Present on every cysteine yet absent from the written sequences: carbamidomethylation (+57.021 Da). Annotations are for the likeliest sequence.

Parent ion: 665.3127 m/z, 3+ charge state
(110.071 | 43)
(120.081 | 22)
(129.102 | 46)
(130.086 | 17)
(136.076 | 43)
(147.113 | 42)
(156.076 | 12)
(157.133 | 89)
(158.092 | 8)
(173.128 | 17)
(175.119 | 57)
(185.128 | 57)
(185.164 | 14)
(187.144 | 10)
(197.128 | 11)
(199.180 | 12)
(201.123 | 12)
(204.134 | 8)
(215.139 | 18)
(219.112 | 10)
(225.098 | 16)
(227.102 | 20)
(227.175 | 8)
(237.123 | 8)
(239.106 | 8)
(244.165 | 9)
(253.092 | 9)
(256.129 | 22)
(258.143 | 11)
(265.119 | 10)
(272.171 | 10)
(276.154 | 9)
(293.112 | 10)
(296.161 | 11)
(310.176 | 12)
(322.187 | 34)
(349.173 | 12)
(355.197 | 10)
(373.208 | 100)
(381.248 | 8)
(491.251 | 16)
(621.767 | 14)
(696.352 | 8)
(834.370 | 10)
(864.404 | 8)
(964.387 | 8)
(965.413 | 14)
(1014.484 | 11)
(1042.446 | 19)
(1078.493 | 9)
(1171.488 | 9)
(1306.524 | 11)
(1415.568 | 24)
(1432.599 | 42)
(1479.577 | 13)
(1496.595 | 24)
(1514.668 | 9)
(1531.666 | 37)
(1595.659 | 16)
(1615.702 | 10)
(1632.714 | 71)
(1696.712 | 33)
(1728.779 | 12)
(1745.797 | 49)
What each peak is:
y(1): 175.119
y(3): 491.251
y(10): 1306.524
y(11): 1496.595
y(12): 1595.659
y(13): 1696.712
b(2): 185.128
y(1)-NH3: 158.092
y(8)-CH4SO: 1042.446
y(9)-CH4SO: 1171.488
y(11)-CH4SO: 1432.599
y(11)-NH3: 1479.577
y(12)-CH4SO: 1531.666
y(13)-CH4SO: 1632.714
y(14)-CH4SO: 1745.797
b(4)-H2O: 381.248
a(2): 157.133
imm. H: 110.071
Top hit: ALLTVW[Trp->Kynurenin]AEHM[Oxidation]SEDCRR
Match confidence: 0.40
Lower-ranked matches: none of these (0.60)
Precursor neutral mass: 1992.916 Da

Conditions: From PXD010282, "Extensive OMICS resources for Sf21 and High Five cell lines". Species in the dataset: Spodoptera frugiperda and Trichoplusia ni. Digest: trypsin. Fragment peaks have been charge-reduced to 1+ wherever their charge could be determined.